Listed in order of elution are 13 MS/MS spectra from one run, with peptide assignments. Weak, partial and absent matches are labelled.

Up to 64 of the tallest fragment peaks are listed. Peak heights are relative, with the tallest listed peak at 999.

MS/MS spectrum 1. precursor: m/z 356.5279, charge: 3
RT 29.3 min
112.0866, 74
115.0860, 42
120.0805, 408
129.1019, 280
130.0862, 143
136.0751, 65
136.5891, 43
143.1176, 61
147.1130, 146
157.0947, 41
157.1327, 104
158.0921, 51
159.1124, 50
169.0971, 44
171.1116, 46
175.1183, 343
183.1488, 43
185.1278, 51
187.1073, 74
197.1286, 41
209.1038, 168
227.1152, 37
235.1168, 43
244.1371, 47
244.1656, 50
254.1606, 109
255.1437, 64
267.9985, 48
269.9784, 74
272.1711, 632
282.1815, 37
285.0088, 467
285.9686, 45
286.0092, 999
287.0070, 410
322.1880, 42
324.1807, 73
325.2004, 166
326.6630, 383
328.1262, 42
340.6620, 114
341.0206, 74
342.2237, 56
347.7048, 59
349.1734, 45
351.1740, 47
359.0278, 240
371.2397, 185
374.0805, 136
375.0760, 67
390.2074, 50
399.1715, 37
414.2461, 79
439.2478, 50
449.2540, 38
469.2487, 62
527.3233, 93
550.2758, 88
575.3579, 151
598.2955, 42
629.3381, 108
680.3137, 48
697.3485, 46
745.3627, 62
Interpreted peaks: y1 +R (175.1183); y2 +P (272.1711); y2(2+) (136.5891); y3 +V (371.2397); y5 +Q(-nh3)F (629.3381); b2 +RP (254.1606); b3 +A (325.2004); b5 +NQ(-nh3) (550.2758); b6(2+) +F (349.1734); y1-17 (158.0921); y2-17 (255.1437); b6-17 (680.3137); b6-17(2+) (340.6620); R-17 immonium (112.0866); F immonium (120.0805)
Candidates:
1. RPANQ(-nh3)FVPR (prob. 40%)
2. RPAN(-nh3)QFVPR (prob. 35%)
The peaks do not settle the modification site.

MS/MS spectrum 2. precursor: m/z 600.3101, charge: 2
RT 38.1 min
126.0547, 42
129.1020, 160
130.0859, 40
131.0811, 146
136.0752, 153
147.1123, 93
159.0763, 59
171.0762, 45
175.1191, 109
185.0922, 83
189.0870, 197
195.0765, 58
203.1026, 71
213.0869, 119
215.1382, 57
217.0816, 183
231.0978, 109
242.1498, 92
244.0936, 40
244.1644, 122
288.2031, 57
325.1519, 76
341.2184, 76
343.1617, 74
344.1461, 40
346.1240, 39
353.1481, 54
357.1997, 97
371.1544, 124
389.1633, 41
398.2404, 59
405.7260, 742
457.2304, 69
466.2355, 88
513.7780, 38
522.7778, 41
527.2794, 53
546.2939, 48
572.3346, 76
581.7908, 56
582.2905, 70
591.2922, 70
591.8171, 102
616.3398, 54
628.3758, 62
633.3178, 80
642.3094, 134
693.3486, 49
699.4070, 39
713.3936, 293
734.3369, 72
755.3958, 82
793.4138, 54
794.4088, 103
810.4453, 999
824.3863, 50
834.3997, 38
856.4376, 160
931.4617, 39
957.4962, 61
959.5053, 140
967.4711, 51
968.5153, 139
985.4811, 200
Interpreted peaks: y1 +R (175.1191); y2 +L (288.2031); y5 +AEQ (616.3398); y6 +P (713.3936); y6(2+) (357.1997); y7 +P (810.4453); y7(2+) (405.7260); y9 +GT (968.5153); b2 +ET (231.0978); b4 +GT (389.1633); y7-17 (793.4138); b2-18 (213.0869); b4-18 (371.1544); a2 (203.1026); precursor-17(2+) (591.2922); TG-28 internal (131.0811); TG internal (159.0763); QL internal (242.1498)
Candidates:
1. ETGTPPAEQLR with an M+1 precursor (prob. 99%)
Chemical formula: C50H83N15O19; Calculated monoisotopic mass: 1197.5990 Da

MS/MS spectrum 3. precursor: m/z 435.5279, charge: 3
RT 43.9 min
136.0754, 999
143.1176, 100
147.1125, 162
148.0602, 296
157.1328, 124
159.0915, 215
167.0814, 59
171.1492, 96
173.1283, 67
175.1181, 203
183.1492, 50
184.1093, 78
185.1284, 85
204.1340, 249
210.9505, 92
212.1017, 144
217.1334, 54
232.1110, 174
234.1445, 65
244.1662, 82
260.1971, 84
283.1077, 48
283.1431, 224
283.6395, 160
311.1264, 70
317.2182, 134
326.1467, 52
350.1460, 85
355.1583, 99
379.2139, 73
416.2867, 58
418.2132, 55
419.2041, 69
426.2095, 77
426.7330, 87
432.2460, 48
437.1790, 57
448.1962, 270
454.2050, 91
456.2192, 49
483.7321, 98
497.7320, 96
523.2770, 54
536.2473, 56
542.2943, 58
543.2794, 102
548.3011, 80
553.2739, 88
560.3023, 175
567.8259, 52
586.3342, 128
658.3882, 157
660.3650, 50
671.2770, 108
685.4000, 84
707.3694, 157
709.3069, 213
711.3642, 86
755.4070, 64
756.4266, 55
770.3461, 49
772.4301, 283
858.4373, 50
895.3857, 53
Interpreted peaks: y1 +E (148.0602); y2 +Y (311.1264); b6 (709.3069); b6(2+) (355.1583); b7 +W (895.3857); b7(2+) (448.1962); b8(2+) +V (497.7320); Y immonium (136.0754); W immonium (159.0915)
Candidates:
1. KPC(cam)AHDWVYE (prob. 50%)

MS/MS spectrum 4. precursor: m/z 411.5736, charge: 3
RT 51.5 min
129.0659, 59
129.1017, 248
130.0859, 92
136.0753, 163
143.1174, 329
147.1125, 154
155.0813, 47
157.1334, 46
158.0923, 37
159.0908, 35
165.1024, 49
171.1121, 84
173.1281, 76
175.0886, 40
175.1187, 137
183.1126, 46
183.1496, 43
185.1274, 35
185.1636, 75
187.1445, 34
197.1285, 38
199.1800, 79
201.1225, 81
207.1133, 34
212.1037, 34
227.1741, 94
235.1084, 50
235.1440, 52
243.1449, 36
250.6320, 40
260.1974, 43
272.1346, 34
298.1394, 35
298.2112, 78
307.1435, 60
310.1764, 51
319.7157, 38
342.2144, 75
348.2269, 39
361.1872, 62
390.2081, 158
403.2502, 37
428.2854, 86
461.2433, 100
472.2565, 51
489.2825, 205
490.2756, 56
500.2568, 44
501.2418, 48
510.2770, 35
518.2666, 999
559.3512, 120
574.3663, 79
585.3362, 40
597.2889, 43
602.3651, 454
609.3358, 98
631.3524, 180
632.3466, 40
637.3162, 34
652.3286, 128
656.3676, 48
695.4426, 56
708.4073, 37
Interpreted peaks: y1 +R (175.1187); y3 +TN (390.2081); y4 +A (461.2433); y5 +G (518.2666); y6 +I (631.3524); b2 +KN (243.1449); b3 +V (342.2144); b4 +F (489.2825); b5 +I (602.3651); y1-17 (158.0923); y2-17 (272.1346); y5-18 (500.2568); y5-17 (501.2418); y5-18(2+) (250.6320); b4-17 (472.2565); b5-17 (585.3362); a5 (574.3663); GA internal (129.0659); IG-28 internal (143.1174); IG internal (171.1121); II-28 internal (199.1800); II internal (227.1741); NVF internal (361.1872)
Candidates:
1. KNVFIIGATNR (prob. 99%)
Chemical formula: C55H93N17O15; Calculated monoisotopic mass: 1231.7037 Da; Mass error: -3.8 ppm

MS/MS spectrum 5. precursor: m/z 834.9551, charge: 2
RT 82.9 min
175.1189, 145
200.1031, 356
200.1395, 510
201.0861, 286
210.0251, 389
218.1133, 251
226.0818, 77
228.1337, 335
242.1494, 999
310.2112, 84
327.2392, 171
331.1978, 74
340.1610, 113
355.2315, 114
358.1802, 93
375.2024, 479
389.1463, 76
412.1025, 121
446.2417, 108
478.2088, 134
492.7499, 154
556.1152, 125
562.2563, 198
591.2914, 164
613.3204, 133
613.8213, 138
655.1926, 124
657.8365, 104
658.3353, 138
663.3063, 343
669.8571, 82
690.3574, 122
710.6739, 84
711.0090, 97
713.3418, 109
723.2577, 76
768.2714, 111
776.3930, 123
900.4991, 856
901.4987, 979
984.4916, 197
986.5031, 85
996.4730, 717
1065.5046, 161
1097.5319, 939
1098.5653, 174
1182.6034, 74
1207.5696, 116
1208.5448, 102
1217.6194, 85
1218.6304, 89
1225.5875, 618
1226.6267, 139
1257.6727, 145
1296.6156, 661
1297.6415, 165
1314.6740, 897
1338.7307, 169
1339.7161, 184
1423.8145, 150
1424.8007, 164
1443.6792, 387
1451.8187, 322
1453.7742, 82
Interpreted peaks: y2 +QA (218.1133); y3 +I (331.1978); y12 (1217.6194); y13 +P (1314.6740); y13(2+) (657.8365); b3 +AGL (242.1494); b4 +L (355.2315); b14 (1338.7307); b14(2+) (669.8571); b15 +I (1451.8187); y2-18 (200.1031); y2-17 (201.0861); y13-17 (1297.6415); a4 (327.2392); y13(2+) isotope (658.3353); y12 isotope (1218.6304)
Candidates:
1. AGLLPSGPRPGYTAIQA (prob. 75%)

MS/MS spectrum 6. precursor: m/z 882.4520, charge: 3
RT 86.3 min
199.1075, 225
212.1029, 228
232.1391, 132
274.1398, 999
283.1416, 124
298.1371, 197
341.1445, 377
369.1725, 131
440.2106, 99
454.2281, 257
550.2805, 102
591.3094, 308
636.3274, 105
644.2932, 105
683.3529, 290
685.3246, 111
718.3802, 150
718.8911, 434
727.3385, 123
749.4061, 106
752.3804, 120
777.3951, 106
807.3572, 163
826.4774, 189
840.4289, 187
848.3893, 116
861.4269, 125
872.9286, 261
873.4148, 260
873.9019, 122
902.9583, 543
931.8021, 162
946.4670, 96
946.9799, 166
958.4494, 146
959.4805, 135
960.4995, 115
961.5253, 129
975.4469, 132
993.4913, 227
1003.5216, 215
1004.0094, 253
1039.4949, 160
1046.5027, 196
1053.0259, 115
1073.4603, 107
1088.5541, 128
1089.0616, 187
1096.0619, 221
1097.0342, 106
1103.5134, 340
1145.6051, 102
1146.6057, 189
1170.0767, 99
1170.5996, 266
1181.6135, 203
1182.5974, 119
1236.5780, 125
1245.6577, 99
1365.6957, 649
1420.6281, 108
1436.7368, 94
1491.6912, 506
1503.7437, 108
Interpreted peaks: y7 (826.4774); y10 +PEE (1181.6135); y10(2+) (591.3094); y12 +PS (1365.6957); y12(2+) (683.3529); y13 +A (1436.7368); y17(2+) (902.9583); y20(2+) +LC(cam)I (1096.0619); b2 +NP (212.1029); b3 +E (341.1445); b4 +L (454.2281); b6 +LC(cam) (727.3385); b7 +I (840.4289); b5-17 (550.2805); PAE internal (298.1371); PAEAA internal (440.2106)
Candidates:
1. NPELLC(cam)IPAEAAPSPEEPERPLSK with an M+1 precursor (prob. 90%)
Chemical formula: C115H186N30O39S; Calculated monoisotopic mass: 2643.3214 Da

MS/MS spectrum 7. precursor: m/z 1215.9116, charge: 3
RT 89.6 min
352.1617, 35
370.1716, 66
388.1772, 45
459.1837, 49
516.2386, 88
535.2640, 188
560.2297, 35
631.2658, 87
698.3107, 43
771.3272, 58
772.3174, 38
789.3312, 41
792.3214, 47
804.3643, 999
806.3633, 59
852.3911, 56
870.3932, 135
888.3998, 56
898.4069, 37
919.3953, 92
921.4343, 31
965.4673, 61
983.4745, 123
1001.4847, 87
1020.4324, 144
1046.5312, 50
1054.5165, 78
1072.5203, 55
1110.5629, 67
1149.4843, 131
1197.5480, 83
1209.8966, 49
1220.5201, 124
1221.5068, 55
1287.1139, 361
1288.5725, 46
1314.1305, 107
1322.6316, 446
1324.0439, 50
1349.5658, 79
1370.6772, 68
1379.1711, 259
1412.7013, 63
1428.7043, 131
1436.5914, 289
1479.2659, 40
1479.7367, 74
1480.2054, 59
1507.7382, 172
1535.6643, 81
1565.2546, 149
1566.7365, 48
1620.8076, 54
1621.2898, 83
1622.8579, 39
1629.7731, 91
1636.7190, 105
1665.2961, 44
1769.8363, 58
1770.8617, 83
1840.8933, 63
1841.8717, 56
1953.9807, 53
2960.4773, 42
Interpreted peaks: y4 (535.2640); y7 +PGD (804.3643); y8 +D (919.3953); y9 +T (1020.4324); y10 +E (1149.4843); y11 +A (1220.5201); y12 +E (1349.5658); y13 +S (1436.5914); y14 +V (1535.6643); y15 +T (1636.7190); y24(2+) (1287.1139); y25(2+) +A (1322.6316); y26(2+) +I (1379.1711); y27(2+) +V (1428.7043); y29(2+) +GT (1507.7382); y30(2+) +D (1565.2546); b5 (388.1772); b6 +Q (516.2386); b7 +D (631.2658); b9 +GT (789.3312); b10 +V (888.3998); b11 +I (1001.4847); b12 +A (1072.5203); b15 +PSR (1412.7013); b17 +PL (1622.8579); y25-17(2+) (1314.1305); y26-17(2+) (1370.6772); b5-18 (370.1716); b9-18 (771.3272); b9-17 (772.3174); b10-18 (870.3932); b11-18 (983.4745); b12-18 (1054.5165); b22-18(2+) (1046.5312); precursor-17(3+) (1209.8966)
Candidates:
1. ATGSAQDGTVIAPSRPLGDTLTVSEAETDPGDSLC(cam)R with an M+1 precursor (prob. 99%)
Chemical formula: C149H246N44O60S; Calculated monoisotopic mass: 3643.7272 Da

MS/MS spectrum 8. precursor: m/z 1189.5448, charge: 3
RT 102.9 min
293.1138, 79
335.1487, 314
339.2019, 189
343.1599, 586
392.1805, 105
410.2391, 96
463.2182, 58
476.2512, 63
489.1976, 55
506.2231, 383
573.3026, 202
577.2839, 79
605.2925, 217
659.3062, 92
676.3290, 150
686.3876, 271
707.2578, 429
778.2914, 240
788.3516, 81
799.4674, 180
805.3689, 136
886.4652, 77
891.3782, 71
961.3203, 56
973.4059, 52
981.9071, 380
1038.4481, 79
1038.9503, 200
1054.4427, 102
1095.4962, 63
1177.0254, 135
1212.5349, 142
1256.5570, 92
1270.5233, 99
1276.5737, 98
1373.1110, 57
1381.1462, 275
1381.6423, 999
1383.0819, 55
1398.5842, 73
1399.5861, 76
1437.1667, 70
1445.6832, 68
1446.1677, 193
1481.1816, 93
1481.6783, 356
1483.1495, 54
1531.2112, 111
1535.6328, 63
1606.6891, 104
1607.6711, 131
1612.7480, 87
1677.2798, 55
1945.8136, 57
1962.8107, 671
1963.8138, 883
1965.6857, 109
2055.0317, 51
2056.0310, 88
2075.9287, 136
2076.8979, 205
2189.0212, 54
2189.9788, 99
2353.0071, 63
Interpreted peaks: no assignments
Candidates: unknown

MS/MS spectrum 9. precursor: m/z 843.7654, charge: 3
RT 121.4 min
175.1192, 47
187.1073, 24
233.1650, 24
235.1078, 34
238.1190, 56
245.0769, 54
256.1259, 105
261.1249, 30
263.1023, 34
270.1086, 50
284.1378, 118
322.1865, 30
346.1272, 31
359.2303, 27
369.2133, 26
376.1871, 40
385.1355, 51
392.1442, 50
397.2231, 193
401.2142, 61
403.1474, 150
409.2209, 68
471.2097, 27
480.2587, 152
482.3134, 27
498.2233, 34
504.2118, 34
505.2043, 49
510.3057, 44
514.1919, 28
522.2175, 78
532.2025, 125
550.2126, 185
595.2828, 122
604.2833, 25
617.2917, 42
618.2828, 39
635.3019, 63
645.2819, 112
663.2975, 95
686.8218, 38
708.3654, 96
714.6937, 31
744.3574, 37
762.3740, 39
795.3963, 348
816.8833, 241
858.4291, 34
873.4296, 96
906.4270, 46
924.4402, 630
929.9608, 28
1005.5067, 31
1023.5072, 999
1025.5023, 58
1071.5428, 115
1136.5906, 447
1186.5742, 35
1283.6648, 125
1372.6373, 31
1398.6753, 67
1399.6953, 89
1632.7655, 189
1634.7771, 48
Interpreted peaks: y1 +R (175.1192); y3 +PE (401.2142); y7 (858.4291); y10 +NDV (1186.5742); y11 +W (1372.6373); y11(2+) (686.8218); y13 +PY (1632.7655); y13(2+) (816.8833); y14(2+) +L (873.4296); y15(2+) +L (929.9608); y17(2+) +PW (1071.5428); b2 +VS (187.1073); b3-18 (256.1259); b4-18 (369.2133)
Candidates:
1. VSSLPWLLPYWNDVEEAKPER with an M+1 precursor (prob. 99%)
Chemical formula: C118H174N28O34; Calculated monoisotopic mass: 2527.2747 Da

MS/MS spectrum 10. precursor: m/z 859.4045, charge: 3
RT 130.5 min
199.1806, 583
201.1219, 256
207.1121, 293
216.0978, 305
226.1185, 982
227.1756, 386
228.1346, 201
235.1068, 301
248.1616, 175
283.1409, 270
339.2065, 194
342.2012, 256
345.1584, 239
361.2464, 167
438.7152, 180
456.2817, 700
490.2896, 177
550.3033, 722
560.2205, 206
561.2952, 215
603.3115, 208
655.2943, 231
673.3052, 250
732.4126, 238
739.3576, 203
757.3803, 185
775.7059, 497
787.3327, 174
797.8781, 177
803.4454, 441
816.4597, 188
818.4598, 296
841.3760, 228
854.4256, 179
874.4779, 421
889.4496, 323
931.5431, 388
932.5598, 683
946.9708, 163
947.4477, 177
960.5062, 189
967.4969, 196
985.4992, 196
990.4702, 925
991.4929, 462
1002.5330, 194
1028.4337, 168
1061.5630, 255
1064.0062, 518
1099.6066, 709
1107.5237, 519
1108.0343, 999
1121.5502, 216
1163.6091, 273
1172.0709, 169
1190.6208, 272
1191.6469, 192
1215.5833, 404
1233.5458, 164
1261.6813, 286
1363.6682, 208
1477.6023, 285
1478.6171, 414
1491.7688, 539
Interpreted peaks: y2 +TK (248.1616); y3 +L (361.2464); y4 +E (490.2896); y6 +LE (732.4126); y7 +A (803.4454); y8 +A (874.4779); y9 +Q (1002.5330); y10 +P (1099.6066); y10(2+) (550.3033); y16(2+) (889.4496); y17(2+) +D (946.9708); y18(2+) +S (990.4702); y19(2+) +F (1064.0062); y20(2+) +S (1107.5237); b2 +FS (235.1068); b11 (1233.5458); b13 +ED (1477.6023); b3-18 (345.1584); a2 (207.1121); y20(2+) isotope (1108.0343); b13 isotope (1478.6171)
Candidates:
1. FSQSFSDALIDEDPQAALEELTK with a sodium ion in place of a proton (+21.982 Da); the site is not settled (prob. 90%)

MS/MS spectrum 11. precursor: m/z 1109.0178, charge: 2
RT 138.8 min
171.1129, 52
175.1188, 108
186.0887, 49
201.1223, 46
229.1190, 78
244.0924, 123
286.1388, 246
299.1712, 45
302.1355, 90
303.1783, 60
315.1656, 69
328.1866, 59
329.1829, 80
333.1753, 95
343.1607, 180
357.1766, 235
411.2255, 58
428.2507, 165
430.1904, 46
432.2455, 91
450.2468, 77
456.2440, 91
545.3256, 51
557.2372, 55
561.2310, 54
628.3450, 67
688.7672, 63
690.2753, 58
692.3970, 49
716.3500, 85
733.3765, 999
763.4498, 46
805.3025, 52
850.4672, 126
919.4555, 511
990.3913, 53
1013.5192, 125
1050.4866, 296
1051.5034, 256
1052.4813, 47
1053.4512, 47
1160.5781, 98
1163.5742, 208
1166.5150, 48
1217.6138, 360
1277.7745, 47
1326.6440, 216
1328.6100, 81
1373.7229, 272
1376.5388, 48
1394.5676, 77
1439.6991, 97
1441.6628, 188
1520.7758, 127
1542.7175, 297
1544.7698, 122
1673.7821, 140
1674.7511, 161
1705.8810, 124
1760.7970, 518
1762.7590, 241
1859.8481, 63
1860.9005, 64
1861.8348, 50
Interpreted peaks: y1 +R (175.1188); y2 +Q (303.1783); y3 +F (450.2468); y5 +PW (733.3765); y6 +W (919.4555); y7 +M (1050.4866); y8 +L (1163.5742); y9 +Y (1326.6440); y10 +D (1441.6628); y11 +T (1542.7175); y12 +M (1673.7821); y13 +S (1760.7970); y14 +V (1859.8481); b2 +IG (171.1129); b3 +D (286.1388); b4 +A (357.1766); b5 +V (456.2440); b10 (1053.4512); y5-17 (716.3500); a4 (329.1829); a5 (428.2507); GDA internal (244.0924); GDAV internal (343.1607)
Candidates:
1. IGDAVSMTDYLMWPWFQR with an M+1 precursor (prob. 99%)
Chemical formula: C103H146N24O27S2; Calculated monoisotopic mass: 2215.0231 Da

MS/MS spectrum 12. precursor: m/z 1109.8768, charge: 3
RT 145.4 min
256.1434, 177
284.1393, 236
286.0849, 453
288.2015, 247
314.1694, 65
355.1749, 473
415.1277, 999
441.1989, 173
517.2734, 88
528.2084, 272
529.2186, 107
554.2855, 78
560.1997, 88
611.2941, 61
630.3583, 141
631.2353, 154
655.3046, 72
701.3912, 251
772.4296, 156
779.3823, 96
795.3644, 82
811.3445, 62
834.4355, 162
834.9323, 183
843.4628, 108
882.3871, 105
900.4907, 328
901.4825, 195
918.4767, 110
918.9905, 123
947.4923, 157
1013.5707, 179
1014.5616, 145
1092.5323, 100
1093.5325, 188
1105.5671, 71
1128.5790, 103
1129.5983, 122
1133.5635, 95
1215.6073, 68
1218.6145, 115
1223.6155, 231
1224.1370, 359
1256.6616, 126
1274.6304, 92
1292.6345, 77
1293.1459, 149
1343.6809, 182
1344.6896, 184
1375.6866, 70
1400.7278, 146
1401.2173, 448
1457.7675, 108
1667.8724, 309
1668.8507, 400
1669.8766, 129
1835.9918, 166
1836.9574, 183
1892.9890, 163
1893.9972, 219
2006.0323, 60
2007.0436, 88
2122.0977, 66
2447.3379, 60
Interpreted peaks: y2 +LR (288.2015); y4 +ND (517.2734); y5 +L (630.3583); y6 +A (701.3912); y7 +A (772.4296); y8 +A (843.4628); y9 +G (900.4907); y10 +L (1013.5707); y11 +D (1128.5790); y12 +Q (1256.6616); y13 +S (1343.6809); y16 +PNL (1667.8724); y16(2+) (834.4355); y18 +PA (1835.9918); y18(2+) (918.4767); y19 +G (1892.9890); y20 +L (2006.0323); y24(2+) (1223.6155); y27(2+) +PWA (1400.7278); b3 +C(pyrocam)AA (286.0849); b4 +E (415.1277); b5 +L (528.2084); b7 +PW (811.3445); b8 +A (882.3871); PW-28 internal (256.1434); PW internal (284.1393); AEL internal (314.1694); PWA internal (355.1749); PDLD internal (441.1989); PNLSQD internal (655.3046); y16(2+) isotope (834.9323); y13 isotope (1344.6896); y27(2+) isotope (1401.2173); y19 isotope (1893.9972); y20 isotope (2007.0436)
Candidates:
1. C(pyrocam)AAELPWAPDLDLGPAPNLSQDLGAAALNDLR (prob. 70%)

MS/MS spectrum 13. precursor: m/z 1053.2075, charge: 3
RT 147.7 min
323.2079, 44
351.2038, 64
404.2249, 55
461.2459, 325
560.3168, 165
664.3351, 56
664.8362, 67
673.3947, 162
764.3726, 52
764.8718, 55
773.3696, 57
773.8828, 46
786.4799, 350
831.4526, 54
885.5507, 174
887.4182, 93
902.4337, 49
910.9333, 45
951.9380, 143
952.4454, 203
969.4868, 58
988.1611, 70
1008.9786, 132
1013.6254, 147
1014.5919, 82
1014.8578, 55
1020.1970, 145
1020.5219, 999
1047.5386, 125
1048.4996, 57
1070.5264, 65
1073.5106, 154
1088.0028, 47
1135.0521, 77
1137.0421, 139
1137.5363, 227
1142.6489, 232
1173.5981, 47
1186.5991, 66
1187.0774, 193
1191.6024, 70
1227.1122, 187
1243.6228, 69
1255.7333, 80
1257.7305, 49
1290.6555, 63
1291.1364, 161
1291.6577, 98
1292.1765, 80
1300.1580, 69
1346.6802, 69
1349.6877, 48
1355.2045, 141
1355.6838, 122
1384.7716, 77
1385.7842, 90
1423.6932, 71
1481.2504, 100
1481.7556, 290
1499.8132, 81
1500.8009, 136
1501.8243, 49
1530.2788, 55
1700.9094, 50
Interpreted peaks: y4 (404.2249); y5 +G (461.2459); y6 +V (560.3168); y7 +L (673.3947); y8 +I (786.4799); y9 +V (885.5507); y10 +Q (1013.6254); y11 +E (1142.6489); y12 +I (1255.7333); y13 +E (1384.7716); y14 +D (1499.8132); y20(2+) (1070.5264); y24(2+) (1290.6555); y28(2+) (1481.2504); b4 (351.2038); a4 (323.2079); precursor-17(3+) (1047.5386); y13 isotope (1385.7842); y28(2+) isotope (1481.7556)
Candidates:
1. VPGPVQQALQSAEMSLDEIEQVILVGGATR plus a sodium ion in place of a proton (+21.982 Da), site not determined (prob. 90%)

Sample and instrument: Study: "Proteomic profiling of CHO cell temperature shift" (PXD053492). Biological source: Cricetulus griseus. Experimental condition: strain: CHO-K1 (monoclonal antibody producing); material: cells; medium: SFM-II; treatment: 37 °C (no shift). The digest was prepared with trypsin. Mass spectrometer: Orbitrap Eclipse. Fragmentation method: HCD.